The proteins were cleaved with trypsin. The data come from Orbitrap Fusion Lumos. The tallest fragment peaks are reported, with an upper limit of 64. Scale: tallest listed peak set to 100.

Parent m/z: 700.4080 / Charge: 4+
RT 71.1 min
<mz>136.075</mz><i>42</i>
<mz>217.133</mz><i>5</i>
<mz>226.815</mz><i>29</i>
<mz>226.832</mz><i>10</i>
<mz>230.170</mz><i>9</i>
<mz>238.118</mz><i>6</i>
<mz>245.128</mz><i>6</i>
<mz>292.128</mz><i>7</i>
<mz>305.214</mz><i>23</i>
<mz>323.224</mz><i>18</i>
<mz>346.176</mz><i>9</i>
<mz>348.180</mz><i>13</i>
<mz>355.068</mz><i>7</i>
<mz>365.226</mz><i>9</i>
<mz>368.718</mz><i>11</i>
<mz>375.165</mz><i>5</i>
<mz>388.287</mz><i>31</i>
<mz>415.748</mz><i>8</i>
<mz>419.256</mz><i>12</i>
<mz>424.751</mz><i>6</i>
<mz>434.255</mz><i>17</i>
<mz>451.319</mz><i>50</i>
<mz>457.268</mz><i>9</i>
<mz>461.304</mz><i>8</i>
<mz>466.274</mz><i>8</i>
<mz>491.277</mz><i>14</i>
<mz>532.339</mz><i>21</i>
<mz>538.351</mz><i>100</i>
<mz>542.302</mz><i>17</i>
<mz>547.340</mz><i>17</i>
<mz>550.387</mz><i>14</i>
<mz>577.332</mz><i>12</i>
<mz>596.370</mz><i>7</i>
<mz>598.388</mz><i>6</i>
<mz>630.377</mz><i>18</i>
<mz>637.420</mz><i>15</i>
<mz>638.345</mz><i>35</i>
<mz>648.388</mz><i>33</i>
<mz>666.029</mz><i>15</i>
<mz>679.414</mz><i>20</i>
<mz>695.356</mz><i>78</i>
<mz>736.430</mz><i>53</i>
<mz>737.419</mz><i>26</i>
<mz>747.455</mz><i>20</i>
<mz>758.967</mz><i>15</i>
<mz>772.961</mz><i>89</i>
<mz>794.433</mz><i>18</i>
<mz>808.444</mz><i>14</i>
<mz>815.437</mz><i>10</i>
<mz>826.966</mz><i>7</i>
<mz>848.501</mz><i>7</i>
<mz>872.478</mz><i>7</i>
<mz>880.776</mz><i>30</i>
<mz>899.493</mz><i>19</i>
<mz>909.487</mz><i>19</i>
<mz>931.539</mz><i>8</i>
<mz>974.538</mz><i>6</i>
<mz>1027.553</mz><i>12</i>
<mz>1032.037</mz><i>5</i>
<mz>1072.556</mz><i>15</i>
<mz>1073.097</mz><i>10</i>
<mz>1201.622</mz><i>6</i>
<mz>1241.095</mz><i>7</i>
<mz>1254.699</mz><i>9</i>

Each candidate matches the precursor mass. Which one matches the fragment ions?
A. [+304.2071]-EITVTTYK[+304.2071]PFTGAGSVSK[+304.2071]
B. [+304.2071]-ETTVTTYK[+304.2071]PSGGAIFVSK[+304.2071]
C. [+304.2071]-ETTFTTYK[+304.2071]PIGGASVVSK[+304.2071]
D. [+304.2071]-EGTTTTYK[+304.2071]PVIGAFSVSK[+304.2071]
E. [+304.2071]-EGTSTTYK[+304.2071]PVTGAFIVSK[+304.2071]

A ([+304.2071]-EITVTTYK[+304.2071]PFTGAGSVSK[+304.2071]). Number of matched b and y ions: 10 for A, 5 for B, 4 for C, 7 for D and 6 for E.

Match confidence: 0.99
Annotated peaks:
451.319  y1
538.351  y2
637.420  y3
1254.699  y10
434.255  b1
547.340  b2
648.388  b3
747.455  b4
848.501  b5
772.961  b8^2
630.377  b3-H2O
931.539  b6-H2O
1073.097  b15-NH3^2
346.176  internal PFT
136.075  imm. Y
305.214  cleaved tag